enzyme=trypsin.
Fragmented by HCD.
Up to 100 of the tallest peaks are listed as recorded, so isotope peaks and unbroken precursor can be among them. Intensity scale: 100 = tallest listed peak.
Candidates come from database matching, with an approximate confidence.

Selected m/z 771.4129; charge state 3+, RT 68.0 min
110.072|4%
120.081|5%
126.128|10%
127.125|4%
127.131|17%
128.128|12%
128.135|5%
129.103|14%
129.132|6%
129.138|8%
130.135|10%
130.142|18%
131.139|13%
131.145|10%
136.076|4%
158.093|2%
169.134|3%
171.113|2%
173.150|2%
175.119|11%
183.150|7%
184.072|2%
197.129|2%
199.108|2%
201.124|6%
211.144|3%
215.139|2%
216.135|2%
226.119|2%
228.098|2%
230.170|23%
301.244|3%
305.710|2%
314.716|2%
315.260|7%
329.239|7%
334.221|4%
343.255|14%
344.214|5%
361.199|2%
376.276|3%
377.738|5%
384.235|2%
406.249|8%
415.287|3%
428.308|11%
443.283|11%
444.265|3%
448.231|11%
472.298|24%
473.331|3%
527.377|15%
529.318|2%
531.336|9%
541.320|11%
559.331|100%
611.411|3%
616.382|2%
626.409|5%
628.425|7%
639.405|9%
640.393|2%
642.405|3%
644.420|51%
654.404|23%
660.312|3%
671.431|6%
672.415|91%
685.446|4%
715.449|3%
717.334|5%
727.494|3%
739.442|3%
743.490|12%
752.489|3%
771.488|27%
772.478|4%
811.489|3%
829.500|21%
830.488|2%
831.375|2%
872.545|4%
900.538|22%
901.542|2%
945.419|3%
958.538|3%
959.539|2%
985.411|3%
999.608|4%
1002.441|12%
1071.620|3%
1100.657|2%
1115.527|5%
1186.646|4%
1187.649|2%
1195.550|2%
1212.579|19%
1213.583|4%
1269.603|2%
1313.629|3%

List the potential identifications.
(+229.16)-VVVTGSGAVTPLGNNGPDSWR
Conf.: 99%

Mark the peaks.
reporter ion	126.128
reporter ion	127.125
reporter ion	127.131
reporter ion	128.128
reporter ion	128.135
reporter ion	129.132
reporter ion	129.138
reporter ion	130.135
reporter ion	130.142
reporter ion	131.139
reporter ion	131.145
y1-NH3	158.093
y1	175.119
cleaved tag	230.170
a1	301.244
b1	329.239
y2	361.199
b2	428.308
y3	448.231
b3	527.377
b4	628.425
y5	660.312
b5	685.446
y6	717.334
b7-H2O	811.489
b7	829.500
y7	831.375
a8	872.545
b8	900.538
b8+i	901.542
y8	945.419
y9-NH3	985.411
b9	999.608
y9	1002.441
b10	1100.657
y10	1115.527
y11-NH3	1195.550
y11	1212.579
y11+i	1213.583
y12	1313.629

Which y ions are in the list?
y1, y2, y3, y5, y6, y7, y8, y9, y10, y11 and y12.

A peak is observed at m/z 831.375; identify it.
m/z 831.375 is identified as y7, representing the last 7 residues (NGPDSWR), charge 1+.

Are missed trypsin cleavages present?
Missed cleavages: none.

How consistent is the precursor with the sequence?
By calculation the m/z is 771.4114, which means an error of +2.0 ppm.